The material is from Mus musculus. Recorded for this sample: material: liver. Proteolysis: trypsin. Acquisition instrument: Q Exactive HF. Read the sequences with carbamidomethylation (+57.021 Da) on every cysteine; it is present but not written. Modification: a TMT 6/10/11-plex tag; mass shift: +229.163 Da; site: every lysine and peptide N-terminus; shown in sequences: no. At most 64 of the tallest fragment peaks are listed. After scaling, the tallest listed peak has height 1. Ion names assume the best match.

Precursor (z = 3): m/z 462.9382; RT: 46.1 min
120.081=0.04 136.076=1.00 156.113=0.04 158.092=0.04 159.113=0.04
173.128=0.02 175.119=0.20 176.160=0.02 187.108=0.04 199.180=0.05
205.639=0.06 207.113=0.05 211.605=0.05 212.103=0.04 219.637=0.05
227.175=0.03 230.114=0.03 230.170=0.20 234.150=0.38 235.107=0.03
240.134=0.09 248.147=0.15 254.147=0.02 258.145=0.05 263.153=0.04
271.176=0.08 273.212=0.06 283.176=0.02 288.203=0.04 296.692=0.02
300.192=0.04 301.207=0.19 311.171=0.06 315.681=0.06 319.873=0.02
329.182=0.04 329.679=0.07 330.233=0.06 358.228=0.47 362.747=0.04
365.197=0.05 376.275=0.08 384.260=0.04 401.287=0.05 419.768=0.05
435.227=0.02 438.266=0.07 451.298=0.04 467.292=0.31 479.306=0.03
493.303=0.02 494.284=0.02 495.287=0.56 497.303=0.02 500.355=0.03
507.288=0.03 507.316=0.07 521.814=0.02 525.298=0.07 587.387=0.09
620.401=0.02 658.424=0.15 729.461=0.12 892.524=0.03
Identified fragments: y1+ +R at 175.12 | y2+ +I at 288.20 | y3+ +I at 401.29 | y4+ +V at 500.36 | y5+ +S at 587.39 | y6+ +A at 658.42 | y7+ +A at 729.46 | y8+ +Y at 892.52 | b1+ +A at 301.21 | b2+ +G at 358.23 | b3+ +H at 495.29 | b3++ at 248.15 | b4++ +Y at 329.68 | b5++ +A at 365.20 | y1-NH3+ at 158.09 | y2-NH3+ at 271.18 | y3-NH3+ at 384.26 | b7-H2O++ at 435.23 | a1+ at 273.21 | a2+ at 330.23 | a3+ at 467.29 | int. SV-CO at 159.11 | int. SV at 187.11 | int. II-CO at 199.18 | int. YA-CO at 207.11 | int. AAS-H2O at 212.10 | int. II at 227.18 | int. AAS at 230.11 | int. YA at 235.11 | int. ASV-H2O at 240.13 | int. ASV at 258.15 | int. SVI at 300.19 | int. AASV at 329.18 | immonium Y at 136.08 | whole tag at 230.17
Proposed peptides: {"AGHYAASVIIR": "99%"}
PTMs: only the fixed ones
Mass error: -3.9 ppm
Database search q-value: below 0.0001
Protein match: Adenosine kinase (Adk, P55264)
Protein positions: 338-348
Observed mass: 1385.793 Da
Order not fixed by the main ion series: none